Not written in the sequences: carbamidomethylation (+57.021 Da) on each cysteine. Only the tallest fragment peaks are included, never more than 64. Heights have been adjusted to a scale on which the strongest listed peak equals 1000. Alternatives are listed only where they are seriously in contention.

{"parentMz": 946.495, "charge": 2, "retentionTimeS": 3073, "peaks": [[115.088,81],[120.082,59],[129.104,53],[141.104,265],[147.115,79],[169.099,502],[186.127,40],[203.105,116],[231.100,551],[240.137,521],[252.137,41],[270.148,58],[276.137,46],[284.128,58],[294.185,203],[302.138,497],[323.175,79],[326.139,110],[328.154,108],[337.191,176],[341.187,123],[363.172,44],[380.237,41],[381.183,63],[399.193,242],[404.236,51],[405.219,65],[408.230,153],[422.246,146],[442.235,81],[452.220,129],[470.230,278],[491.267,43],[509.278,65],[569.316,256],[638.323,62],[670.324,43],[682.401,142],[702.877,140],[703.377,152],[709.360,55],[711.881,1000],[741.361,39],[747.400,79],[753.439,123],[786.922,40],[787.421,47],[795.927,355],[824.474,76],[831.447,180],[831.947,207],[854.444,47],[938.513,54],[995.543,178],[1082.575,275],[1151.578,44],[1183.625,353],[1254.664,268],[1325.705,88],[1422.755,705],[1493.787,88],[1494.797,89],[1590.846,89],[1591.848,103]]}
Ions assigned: 147.12 is y1+, 294.19 is y2+, 422.25 is y3+, 569.32 is y4+, 682.40 is y5+, 753.44 is y6+, 824.47 is y7+, 938.51 is y8+, 995.54 is y9+, 1082.58 is y10+, 1183.63 is y11+, 1254.66 is y12+, 1325.71 is y13+, 1422.76 is y14+, 711.88 is y14++, 1493.79 is y15+, 747.40 is y15++, 1590.85 is y16+, 795.93 is y16++, 831.45 is y17++, 231.10 is b2+, 302.14 is b3+, 399.19 is b4+, 470.23 is b5+, 638.32 is b7+, 709.36 is b8+, 129.10 is y1-H2O+, 404.24 is y3-H2O+, 405.22 is y3-NH3+, 702.88 is y14-H2O++, 786.92 is y16-H2O++, 787.42 is y16-NH3++, 284.13 is b3-H2O+, 381.18 is b4-H2O+, 452.22 is b5-H2O+, 203.11 is a2+, 442.24 is a5+, 141.10 is internal-AP-CO, 169.10 is internal-AP, 240.14 is internal-APA, 276.14 is internal-FQ, 337.19 is internal-APAP, 341.19 is internal-PAAT, 408.23 is internal-PAPAA, 509.28 is internal-PAPAAT, 120.08 is imm(F), 703.38 is y14-H2O++ isotope, 831.95 is y17++ isotope, 1494.80 is y15+ isotope, 1591.85 is y16+ isotope
Sequence: TEAPAPAATSGNAALFQFK, probability 99%
Elemental formula: C85H130N22O27
Calculated monoisotopic mass: 1890.9476 Da
Intensity explained: 92%
Bonds covered: 17 of 18
Residues whose order the peaks leave open: T1-E2

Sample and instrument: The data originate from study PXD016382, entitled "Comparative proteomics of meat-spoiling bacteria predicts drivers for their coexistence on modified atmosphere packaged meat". Sample details: material: bacterial cells; medium: meat simulation medium; time: exponential growth phase. Proteolysis: trypsin. Fragmentation by HCD; spectra measured on Q Exactive HF-X.